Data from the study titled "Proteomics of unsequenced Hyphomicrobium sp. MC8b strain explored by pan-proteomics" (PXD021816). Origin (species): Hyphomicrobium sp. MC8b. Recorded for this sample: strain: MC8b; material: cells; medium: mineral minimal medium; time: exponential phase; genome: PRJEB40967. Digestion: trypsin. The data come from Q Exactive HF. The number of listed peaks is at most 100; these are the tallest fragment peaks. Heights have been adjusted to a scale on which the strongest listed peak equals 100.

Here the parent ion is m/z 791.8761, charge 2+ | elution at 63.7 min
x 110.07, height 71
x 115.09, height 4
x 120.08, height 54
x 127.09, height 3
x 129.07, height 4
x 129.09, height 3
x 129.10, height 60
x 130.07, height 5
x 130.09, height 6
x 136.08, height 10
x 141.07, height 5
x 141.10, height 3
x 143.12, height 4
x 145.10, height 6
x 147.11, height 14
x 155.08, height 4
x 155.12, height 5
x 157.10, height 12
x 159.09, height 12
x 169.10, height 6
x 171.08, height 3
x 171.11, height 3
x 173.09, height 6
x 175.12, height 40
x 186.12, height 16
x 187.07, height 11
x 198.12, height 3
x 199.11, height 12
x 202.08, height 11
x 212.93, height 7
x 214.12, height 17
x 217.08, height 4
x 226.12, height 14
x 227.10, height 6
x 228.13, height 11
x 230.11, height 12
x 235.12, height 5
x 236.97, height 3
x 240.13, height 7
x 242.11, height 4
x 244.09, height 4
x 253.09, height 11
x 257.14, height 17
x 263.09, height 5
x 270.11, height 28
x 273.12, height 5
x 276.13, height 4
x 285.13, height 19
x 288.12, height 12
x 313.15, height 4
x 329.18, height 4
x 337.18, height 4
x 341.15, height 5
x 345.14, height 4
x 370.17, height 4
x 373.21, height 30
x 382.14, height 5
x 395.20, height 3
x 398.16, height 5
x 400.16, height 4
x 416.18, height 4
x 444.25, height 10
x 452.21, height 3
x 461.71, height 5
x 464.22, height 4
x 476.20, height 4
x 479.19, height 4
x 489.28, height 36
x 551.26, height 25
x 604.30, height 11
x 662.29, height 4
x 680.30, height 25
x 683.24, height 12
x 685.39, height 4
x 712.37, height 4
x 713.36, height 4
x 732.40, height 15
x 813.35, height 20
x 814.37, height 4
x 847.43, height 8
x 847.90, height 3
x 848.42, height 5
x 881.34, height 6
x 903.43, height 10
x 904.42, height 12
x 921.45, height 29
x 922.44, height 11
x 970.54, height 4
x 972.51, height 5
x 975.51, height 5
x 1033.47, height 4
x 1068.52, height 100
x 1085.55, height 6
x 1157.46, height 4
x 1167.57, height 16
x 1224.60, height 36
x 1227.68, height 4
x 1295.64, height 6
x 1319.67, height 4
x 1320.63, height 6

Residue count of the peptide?
Residue count: 15.

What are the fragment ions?
175.12 is y1, 464.22 is y4, 551.26 is y5, 680.30 is y6, 921.45 is y8, 1068.52 is y9, 1167.57 is y10, 1224.60 is y11, 1295.64 is y12, 187.07 is b2, 288.12 is b3, 416.18 is b5, 662.29 is y6-H2O, 903.43 is y8-H2O, 904.42 is y8-NH3, 452.21 is y8-H2O 2+, 604.30 is y11-NH3 2+, 270.11 is b3-H2O, 341.15 is b4-H2O, 398.16 is b5-H2O, 228.13 is int(AGV), 230.11 is int(TAG), 329.18 is int(TAGV), 345.14 is int(DTAG), 120.08 is immonium F

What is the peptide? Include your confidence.
ADTAGVFQLESTGMR
Match probability: 0.90